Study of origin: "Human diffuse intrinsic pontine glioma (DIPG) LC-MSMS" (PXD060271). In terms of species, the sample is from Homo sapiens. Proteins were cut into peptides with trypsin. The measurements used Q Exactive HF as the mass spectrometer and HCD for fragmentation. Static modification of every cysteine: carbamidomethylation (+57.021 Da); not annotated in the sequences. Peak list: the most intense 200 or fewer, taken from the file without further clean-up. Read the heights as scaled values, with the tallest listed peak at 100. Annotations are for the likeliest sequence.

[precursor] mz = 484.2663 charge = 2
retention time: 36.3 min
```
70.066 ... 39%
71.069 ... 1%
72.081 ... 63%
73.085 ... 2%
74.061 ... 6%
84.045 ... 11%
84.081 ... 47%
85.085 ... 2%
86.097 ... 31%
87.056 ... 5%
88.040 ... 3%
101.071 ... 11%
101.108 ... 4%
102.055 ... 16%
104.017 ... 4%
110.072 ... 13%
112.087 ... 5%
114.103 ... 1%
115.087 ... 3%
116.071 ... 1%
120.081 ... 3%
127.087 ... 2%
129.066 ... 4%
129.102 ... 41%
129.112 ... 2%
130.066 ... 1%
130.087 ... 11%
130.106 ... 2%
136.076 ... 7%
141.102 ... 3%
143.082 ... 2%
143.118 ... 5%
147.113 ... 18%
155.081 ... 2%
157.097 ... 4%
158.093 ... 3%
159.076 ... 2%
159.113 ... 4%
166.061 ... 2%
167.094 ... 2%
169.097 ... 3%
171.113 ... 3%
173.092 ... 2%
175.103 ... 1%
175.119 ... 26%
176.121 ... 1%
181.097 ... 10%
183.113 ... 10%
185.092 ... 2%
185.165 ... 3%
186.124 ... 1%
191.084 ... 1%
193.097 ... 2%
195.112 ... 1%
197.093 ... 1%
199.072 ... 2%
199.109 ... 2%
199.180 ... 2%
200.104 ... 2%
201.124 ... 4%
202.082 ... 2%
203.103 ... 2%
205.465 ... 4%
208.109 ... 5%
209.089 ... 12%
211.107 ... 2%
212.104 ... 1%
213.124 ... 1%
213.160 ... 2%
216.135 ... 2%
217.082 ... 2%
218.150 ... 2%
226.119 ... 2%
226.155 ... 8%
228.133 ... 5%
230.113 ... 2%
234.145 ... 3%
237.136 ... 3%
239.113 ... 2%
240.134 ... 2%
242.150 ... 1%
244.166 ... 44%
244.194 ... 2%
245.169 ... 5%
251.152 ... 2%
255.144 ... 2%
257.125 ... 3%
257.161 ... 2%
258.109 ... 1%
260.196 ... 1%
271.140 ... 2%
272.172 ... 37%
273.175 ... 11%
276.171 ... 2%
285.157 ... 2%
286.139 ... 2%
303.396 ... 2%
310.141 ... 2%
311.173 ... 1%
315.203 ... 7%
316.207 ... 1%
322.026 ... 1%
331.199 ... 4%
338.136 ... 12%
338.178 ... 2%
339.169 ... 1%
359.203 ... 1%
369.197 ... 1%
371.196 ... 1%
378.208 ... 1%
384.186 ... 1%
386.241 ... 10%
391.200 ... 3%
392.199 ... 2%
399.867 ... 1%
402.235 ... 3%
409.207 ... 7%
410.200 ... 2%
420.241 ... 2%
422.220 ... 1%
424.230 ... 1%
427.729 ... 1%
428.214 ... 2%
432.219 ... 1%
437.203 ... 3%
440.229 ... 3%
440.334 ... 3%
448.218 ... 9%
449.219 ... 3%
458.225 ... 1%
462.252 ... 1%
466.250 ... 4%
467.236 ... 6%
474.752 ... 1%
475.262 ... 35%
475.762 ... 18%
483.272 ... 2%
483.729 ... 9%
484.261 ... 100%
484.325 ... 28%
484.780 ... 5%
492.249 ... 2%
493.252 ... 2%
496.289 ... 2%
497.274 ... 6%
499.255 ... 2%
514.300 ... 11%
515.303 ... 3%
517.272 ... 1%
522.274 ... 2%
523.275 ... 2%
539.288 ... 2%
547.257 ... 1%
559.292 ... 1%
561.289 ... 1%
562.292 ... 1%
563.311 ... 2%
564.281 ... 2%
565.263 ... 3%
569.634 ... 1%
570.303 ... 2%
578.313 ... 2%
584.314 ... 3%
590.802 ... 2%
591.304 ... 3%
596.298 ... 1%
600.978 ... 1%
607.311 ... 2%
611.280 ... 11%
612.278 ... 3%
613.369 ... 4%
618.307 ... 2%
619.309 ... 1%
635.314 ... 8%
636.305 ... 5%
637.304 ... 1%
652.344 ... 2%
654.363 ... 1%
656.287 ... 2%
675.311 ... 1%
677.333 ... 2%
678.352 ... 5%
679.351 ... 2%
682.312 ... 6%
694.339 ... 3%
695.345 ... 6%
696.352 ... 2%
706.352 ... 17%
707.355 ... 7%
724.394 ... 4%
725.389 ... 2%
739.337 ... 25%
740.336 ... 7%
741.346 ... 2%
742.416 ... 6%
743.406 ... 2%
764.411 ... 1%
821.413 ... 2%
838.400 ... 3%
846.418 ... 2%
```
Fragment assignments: P immonium = 70.07, P immonium iso1 = 71.07, V immonium = 72.08, V immonium iso1 = 73.09, E-H2O immonium = 84.05, K-NH3 immonium = 84.08, K-NH3 immonium iso1 = 85.09, a1 = 101.07, K immonium = 101.11, E immonium = 102.06, internal-AA-CO = 115.09, y1-H2O = 129.10, y1-NH3 = 130.09, internal-AP-CO = 141.10, internal-AA = 143.08, y1 = 147.11, internal-AP = 169.10, internal-QA = 200.10, b2-H2O = 208.11, b2-NH3 = 209.09, b2 = 226.12, y2-H2O = 226.16, internal-VQ = 228.13, internal-AAP = 240.13, y2 = 244.17, y2 iso1 = 245.17, internal-QAA = 271.14, y3 = 315.20, y3 iso1 = 316.21, b3-NH3 = 338.14, y4 = 386.24, y8²⁺ = 420.24, internal-EVQA = 428.21, b4-NH3 = 437.20, prec-H2O²⁺ = 475.26, prec-H2O²⁺ iso1 = 475.76, y5-NH3 = 497.27, y5 = 514.30, y5 iso1 = 515.30, b5-H2O = 564.28, b5-NH3 = 565.26, y6 = 613.37, b6-H2O = 635.31, b6-NH3 = 636.31, b6-NH3 iso1 = 637.30, b7-H2O = 706.35, b7-H2O iso1 = 707.36, y7-H2O = 724.39, y7-NH3 = 725.39, y7 = 742.42, b8 = 821.41
Likeliest peptide: QPEVQAAPK - 99%
PTMs: none | Theoretical neutral mass: 966.5134 Da | Precursor error: +4.8 ppm | Cleavages seen: 8 of 8 | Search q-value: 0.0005 | Protein's organism: Homo sapiens